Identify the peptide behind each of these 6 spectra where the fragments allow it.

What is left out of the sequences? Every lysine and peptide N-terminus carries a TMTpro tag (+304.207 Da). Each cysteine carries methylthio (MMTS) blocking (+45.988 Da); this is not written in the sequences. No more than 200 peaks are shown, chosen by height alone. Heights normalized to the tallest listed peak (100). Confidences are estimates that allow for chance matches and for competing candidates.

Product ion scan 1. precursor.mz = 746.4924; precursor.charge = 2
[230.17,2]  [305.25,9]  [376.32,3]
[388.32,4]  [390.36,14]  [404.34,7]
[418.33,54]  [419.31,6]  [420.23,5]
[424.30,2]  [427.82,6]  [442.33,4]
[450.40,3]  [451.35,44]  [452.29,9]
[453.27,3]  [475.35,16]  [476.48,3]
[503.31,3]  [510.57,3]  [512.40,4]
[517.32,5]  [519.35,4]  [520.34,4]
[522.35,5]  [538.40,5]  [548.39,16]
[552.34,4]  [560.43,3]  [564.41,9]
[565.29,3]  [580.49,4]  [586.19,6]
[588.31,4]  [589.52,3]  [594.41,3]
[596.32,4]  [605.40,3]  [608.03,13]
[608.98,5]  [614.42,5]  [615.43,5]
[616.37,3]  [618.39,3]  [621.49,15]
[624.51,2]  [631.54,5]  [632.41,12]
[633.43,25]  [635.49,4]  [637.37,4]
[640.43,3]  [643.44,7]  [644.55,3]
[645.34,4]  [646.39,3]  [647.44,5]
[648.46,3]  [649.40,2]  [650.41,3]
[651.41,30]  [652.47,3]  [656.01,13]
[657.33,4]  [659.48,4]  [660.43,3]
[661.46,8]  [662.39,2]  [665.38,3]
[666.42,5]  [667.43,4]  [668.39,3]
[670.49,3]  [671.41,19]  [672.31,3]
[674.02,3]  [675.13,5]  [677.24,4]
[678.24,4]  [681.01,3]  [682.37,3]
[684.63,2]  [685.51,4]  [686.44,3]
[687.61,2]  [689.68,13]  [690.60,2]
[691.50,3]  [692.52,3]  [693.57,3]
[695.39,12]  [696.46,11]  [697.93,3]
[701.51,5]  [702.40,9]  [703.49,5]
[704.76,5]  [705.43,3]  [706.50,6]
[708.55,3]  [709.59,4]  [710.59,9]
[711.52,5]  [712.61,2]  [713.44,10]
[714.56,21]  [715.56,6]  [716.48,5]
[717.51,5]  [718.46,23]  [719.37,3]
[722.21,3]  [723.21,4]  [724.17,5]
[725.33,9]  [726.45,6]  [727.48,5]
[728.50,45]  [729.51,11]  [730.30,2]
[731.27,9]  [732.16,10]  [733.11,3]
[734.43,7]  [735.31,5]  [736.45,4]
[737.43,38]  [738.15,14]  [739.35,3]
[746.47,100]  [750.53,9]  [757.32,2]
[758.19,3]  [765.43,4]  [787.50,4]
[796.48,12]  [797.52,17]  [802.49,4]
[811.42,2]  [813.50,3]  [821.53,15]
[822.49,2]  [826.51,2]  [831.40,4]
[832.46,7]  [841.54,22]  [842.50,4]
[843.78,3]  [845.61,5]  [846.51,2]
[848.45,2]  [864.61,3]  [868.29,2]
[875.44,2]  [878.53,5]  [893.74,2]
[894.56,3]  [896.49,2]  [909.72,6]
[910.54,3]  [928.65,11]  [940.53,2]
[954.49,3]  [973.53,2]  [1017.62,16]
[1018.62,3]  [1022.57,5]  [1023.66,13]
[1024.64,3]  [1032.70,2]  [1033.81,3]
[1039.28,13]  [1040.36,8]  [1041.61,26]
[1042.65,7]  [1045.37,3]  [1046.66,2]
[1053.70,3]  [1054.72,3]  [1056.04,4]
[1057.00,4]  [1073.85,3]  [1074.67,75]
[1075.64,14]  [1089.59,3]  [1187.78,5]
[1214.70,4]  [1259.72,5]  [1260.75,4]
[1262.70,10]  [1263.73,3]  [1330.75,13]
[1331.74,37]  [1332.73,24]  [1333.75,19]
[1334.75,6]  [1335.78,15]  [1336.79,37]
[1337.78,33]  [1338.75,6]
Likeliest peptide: LGPVAVSIK 0.90
Precursor mass error: +1.4 ppm
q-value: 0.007
Measured neutral mass: 1490.970 Da
Order not shown by the fragments: P3-V4
Fragment annotation:
1074.67 y8
418.33 b1
451.35 y1
737.43 precursor-H2O^2+
651.41 y3
1041.61 b8
633.43 y3-H2O
841.54 b6
671.41 b4
475.35 b2
1017.62 y7
821.53 y5
390.36 a1
1075.64 y8 13C
1023.66 b8-H2O
928.65 b7
564.41 y2
452.29 y1 13C
750.53 y4
1042.65 b8 13C
643.44 a4
419.31 b1 13C
842.50 b6 13C
476.48 b2 13C
652.47 y3 13C
1018.62 y7 13C
1024.64 b8-H2O 13C
565.29 y2 13C
672.31 b4 13C
822.49 y5 13C

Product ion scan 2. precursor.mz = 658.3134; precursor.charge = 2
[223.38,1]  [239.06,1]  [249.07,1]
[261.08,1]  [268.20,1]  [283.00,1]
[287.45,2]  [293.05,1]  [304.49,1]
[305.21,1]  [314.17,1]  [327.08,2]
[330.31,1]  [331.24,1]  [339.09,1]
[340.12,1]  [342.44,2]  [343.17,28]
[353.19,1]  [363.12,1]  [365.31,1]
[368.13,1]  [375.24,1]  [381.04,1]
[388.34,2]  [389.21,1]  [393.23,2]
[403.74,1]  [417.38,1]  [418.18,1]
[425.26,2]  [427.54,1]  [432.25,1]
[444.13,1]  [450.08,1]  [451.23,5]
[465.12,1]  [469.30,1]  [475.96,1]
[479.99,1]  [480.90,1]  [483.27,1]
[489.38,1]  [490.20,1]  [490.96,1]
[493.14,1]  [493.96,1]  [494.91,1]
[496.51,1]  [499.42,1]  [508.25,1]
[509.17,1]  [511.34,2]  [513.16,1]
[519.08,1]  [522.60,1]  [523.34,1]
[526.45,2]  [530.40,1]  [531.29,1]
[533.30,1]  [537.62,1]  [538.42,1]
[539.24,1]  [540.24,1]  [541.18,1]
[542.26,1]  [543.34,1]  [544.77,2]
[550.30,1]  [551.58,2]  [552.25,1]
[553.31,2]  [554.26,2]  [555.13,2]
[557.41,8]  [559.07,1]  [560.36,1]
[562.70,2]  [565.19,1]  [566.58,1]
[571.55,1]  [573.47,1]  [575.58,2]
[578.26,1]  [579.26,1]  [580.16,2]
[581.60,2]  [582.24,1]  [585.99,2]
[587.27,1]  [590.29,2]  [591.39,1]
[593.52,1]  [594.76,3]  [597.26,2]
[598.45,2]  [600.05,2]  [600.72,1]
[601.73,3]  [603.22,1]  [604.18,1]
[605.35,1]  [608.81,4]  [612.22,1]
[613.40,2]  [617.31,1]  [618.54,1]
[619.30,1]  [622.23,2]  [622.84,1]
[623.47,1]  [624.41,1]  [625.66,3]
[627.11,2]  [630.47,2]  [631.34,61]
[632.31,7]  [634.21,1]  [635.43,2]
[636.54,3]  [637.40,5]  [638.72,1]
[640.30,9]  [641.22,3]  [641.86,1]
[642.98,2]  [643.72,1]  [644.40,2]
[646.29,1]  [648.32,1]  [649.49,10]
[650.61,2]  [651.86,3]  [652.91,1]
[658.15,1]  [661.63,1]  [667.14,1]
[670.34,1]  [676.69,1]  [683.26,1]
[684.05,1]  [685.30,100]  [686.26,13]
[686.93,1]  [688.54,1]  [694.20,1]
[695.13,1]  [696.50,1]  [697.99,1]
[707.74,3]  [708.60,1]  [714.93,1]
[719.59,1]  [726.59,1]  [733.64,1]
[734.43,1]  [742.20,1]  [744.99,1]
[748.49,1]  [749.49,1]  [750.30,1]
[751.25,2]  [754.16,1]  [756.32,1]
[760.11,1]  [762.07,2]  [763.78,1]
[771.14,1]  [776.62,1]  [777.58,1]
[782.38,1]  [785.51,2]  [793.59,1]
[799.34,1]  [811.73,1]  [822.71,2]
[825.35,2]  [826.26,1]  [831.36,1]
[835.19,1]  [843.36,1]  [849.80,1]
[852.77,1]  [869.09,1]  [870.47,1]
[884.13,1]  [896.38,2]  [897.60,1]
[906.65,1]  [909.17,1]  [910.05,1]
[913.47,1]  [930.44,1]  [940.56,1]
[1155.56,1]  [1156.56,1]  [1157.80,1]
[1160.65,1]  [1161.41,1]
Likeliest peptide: unidentified
Measured neutral mass: 1314.612 Da

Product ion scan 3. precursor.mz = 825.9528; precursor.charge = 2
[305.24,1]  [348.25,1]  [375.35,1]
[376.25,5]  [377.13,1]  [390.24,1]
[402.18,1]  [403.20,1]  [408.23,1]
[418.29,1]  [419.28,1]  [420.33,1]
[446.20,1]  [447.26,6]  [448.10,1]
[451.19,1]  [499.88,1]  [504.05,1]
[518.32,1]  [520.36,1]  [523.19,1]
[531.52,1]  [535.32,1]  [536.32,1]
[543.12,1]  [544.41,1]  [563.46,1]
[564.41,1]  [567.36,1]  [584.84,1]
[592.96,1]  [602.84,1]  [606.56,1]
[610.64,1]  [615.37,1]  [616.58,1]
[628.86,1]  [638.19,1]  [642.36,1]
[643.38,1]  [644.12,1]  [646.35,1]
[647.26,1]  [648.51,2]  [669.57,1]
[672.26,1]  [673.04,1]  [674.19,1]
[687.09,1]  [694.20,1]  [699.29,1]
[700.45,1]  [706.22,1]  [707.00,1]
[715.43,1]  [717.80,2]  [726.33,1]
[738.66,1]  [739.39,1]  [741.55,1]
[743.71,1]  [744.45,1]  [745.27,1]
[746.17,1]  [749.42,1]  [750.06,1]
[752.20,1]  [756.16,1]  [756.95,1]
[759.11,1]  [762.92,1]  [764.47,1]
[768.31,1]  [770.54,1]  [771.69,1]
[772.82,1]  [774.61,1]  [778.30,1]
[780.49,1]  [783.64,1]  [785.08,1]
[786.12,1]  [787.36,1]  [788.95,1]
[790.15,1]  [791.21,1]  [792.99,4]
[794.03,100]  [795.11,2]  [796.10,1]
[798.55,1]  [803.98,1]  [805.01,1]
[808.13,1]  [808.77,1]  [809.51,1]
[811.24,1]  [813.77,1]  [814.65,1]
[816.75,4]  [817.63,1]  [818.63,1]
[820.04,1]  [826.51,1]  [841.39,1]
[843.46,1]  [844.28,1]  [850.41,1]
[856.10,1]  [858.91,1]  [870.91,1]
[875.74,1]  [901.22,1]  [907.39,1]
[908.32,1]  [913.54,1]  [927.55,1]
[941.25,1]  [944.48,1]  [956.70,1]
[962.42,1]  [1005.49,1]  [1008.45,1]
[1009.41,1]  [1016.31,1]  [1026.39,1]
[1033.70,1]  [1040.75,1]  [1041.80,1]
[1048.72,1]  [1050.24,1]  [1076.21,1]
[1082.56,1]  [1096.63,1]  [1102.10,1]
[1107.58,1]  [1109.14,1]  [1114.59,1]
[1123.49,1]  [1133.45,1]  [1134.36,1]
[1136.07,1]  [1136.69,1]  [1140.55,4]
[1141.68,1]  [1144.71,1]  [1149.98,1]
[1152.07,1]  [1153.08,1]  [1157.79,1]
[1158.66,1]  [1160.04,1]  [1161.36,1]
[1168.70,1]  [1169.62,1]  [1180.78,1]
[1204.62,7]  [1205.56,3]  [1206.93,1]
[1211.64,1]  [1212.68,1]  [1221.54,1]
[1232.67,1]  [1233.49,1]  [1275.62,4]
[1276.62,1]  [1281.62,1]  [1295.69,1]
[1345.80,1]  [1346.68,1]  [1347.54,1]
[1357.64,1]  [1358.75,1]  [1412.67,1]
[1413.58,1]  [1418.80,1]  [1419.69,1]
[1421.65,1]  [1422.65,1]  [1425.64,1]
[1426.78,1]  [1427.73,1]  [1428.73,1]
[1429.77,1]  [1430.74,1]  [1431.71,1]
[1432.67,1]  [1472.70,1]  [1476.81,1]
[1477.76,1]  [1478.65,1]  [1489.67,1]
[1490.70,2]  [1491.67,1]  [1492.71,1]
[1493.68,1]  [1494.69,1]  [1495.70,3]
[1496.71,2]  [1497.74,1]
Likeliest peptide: AAPVTGGM(ox)GAVLMR 0.65; else AAPVTGGMGAVLM(ox)R 0.20
Measured neutral mass: 1649.891 Da
Fragment annotation, assuming the first:
447.26 b2
376.25 b1
816.75 precursor-H2O^2+
1275.62 y13
1276.62 y13 13C
448.10 b2 13C
377.13 b1 13C

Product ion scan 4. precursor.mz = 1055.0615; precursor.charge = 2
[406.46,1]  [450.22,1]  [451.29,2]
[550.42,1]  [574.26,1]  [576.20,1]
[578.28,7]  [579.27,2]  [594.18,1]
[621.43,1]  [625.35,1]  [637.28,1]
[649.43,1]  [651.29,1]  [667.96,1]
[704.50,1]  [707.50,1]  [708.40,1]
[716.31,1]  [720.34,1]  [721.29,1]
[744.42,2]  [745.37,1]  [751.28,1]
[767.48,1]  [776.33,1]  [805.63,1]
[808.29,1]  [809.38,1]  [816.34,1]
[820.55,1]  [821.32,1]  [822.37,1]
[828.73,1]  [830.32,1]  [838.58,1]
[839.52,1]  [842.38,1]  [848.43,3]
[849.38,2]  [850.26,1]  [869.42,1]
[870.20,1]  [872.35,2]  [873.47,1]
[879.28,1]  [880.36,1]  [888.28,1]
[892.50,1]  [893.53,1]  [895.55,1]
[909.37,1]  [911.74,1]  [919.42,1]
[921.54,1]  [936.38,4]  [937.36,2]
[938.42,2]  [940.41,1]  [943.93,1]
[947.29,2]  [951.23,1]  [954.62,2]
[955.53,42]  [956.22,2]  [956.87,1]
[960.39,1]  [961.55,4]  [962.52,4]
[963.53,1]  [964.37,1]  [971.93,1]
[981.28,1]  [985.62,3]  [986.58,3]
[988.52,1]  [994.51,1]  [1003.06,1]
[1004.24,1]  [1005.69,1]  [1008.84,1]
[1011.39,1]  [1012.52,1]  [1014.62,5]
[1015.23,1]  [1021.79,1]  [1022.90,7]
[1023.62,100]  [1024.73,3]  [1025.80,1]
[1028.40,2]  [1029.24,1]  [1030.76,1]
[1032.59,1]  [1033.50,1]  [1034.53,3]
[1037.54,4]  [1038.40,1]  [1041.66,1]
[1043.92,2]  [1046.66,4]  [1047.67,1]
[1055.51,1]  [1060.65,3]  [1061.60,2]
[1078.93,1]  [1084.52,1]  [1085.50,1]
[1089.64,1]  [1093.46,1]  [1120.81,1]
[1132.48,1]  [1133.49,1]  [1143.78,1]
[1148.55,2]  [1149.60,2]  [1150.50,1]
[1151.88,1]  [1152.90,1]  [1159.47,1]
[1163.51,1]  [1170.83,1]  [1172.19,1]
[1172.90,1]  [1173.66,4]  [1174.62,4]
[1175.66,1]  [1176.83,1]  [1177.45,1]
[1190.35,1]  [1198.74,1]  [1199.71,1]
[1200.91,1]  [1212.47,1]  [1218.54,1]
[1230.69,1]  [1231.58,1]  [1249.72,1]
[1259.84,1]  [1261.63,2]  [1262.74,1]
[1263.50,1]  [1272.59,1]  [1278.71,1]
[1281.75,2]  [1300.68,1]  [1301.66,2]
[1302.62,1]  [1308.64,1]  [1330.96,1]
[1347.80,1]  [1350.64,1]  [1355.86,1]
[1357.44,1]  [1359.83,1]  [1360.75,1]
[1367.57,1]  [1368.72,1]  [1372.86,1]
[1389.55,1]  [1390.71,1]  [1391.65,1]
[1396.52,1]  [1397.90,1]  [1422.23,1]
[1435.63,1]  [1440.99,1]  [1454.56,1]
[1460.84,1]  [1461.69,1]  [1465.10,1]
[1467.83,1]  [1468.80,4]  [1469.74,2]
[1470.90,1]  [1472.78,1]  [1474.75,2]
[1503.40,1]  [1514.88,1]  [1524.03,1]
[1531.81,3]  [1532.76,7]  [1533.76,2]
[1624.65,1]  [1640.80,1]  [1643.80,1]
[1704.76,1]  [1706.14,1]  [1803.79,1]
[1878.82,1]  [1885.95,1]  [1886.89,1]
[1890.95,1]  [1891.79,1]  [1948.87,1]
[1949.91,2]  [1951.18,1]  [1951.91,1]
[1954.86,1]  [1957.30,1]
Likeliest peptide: TGDAAQIVIGAGINM(ox)AMR 0.50; else TGDAAQIVIGAGINMAM(ox)R 0.35
Measured neutral mass: 2108.108 Da
Fragment annotation, assuming the first:
578.28 b3
961.55 b7
936.38 y9
1173.66 b9
1060.65 b8
1531.81 y15
848.43 b6
937.36 y9 13C
1061.60 b8 13C
579.27 b3 13C

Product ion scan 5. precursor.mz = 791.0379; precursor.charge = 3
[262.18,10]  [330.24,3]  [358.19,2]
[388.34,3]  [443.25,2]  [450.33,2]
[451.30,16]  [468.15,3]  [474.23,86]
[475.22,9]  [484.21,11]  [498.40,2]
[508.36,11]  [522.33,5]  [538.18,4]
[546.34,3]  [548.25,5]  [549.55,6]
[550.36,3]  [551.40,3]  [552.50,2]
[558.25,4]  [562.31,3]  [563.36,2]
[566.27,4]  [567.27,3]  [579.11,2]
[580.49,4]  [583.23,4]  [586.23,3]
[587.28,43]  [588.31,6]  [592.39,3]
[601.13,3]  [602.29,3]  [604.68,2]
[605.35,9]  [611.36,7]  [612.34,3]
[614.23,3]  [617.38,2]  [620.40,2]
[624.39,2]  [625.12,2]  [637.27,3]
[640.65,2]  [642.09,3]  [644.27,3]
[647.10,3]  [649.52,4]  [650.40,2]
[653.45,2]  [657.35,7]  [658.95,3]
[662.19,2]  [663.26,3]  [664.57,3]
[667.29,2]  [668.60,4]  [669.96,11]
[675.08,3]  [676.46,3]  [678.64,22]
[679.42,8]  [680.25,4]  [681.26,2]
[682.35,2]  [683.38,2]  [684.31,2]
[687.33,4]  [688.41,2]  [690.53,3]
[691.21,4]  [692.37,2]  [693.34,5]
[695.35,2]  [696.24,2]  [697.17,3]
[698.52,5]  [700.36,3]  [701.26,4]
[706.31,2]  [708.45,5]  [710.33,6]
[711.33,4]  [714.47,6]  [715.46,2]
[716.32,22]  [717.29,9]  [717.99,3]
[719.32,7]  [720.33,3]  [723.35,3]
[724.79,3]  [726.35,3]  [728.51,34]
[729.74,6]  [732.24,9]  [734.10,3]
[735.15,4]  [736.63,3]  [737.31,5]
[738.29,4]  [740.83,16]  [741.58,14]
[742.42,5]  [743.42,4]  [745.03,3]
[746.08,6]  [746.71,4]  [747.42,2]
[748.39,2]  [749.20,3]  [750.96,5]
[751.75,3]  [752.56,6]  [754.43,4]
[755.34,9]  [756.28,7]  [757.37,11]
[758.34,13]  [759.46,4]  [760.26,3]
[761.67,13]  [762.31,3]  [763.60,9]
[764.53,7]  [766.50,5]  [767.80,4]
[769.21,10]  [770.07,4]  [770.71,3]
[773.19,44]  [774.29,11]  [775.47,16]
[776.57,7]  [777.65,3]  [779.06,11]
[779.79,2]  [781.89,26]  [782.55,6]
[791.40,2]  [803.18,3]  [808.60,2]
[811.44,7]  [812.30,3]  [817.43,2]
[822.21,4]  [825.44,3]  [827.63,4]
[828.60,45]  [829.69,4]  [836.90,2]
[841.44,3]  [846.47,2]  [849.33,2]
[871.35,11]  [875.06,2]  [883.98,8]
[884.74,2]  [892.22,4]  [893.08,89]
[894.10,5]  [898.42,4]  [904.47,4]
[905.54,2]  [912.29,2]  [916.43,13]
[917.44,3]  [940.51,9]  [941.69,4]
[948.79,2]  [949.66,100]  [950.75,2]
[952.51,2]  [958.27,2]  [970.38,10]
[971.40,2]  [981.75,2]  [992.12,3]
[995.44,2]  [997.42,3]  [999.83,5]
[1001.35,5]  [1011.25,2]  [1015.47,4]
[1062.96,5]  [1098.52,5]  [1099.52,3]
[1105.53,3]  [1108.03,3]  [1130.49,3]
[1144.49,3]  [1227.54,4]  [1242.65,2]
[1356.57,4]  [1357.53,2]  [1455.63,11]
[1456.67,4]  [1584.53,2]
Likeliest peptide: DM(ox)LMEGTEEVEAELPDSR 0.80; else DMLM(ox)EGTEEVEAELPDSR 0.15
Measured neutral mass: 2370.092 Da
Fragment annotation, assuming the first:
949.66 b14^2+
893.08 b13^2+
474.23 y4
828.60 b12^2+
587.28 y5
728.51 b10^2+
716.32 y6
916.43 y8
1455.63 b10
508.36 y9^2+
669.96 b9-H2O^2+
262.18 y2
717.29 y6 13C
940.51 b5 or b14-H2O^2+
475.22 y4 13C
811.44 b4
588.31 y5 13C
1098.52 b7
1456.67 b10 13C
1015.47 y9
1227.54 b8
1099.52 b7 13C
812.30 b4 13C
917.44 y8 13C
1144.49 y10

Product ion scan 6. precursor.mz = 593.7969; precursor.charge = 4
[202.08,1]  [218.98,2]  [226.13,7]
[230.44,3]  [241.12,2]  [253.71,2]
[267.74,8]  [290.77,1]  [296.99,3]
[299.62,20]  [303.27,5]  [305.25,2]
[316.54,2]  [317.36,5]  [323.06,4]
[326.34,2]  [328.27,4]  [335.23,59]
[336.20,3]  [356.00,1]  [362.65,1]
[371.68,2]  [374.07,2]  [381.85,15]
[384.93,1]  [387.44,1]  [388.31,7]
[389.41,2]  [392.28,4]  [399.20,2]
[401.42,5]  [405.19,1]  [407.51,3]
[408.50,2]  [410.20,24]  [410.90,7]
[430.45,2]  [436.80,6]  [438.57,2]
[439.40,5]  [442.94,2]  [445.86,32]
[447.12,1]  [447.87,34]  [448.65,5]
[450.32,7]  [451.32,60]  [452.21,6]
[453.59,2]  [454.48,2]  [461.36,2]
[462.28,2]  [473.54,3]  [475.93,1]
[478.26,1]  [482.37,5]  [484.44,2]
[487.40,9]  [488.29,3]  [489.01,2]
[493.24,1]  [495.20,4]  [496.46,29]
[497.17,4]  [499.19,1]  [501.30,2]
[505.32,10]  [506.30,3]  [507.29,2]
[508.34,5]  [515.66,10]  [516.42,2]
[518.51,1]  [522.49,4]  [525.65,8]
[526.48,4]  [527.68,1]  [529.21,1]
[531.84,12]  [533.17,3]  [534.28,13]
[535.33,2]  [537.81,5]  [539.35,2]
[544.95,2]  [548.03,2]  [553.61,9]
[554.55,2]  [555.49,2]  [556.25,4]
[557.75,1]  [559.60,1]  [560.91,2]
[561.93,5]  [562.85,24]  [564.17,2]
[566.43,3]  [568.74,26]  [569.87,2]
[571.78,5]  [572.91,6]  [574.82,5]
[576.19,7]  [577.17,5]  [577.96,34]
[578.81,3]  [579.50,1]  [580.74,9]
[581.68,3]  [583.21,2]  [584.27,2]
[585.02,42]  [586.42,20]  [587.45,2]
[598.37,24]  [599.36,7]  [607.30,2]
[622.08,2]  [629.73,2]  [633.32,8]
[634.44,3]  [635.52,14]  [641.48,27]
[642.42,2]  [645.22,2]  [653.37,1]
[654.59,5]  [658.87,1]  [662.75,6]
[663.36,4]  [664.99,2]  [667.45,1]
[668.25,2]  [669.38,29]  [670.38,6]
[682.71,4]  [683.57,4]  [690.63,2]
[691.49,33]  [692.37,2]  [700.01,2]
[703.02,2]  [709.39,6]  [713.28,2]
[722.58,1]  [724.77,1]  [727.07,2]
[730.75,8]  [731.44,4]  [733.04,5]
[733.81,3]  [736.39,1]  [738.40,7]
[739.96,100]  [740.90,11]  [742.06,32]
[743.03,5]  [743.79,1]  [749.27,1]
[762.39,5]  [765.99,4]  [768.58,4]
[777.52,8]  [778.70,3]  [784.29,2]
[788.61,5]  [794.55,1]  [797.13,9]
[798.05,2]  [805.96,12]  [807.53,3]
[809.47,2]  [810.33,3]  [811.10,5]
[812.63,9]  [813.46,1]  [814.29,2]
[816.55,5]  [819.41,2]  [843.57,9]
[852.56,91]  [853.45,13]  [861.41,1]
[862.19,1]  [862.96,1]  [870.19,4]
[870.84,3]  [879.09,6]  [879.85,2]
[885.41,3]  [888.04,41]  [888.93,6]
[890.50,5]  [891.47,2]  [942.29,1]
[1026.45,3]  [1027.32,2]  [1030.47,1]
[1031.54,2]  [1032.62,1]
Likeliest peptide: SLQEGATGGHSCPQAM(ox)K 0.99
Precursor mass error: +0.2 ppm
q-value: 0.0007
Measured neutral mass: 2371.158 Da
Order not shown by the fragments: G5-A6, H10-C12, P13-Q14
Fragment annotation:
739.96 b12^2+
852.56 b14^2+
451.32 y1
335.23 y3^2+
888.04 b15^2+
447.87 y5^2+
691.49 y10^2+
445.86 b6^2+
742.06 y11^2+
496.46 b7^2+
669.38 y3
598.37 y2
299.62 y2^2+
381.85 b4^2+
805.96 y13^2+
505.32 b2
580.74 y14^3+
843.57 b14-H2O^2+
553.61 b9^2+
487.40 b2-H2O
633.32 b3
599.36 y2 13C
670.38 y3 13C
452.21 y1 13C
762.39 b4
890.50 b6
392.28 b1
506.30 b2 13C
488.29 b2-H2O 13C
891.47 b6 13C

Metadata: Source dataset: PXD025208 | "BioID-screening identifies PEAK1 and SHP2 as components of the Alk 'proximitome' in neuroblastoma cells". The sample is from Homo sapiens. Sample conditions: strain: neuroblastoma cell line expressing inducible ALK-BirA*; material: cells; extract: streptavidin pull-down of biotinylated proteins. Digestion protease: trypsin. Spectra were recorded on Orbitrap Fusion Lumos using CID fragmentation. Fragment m/z values are accurate only to about 0.5.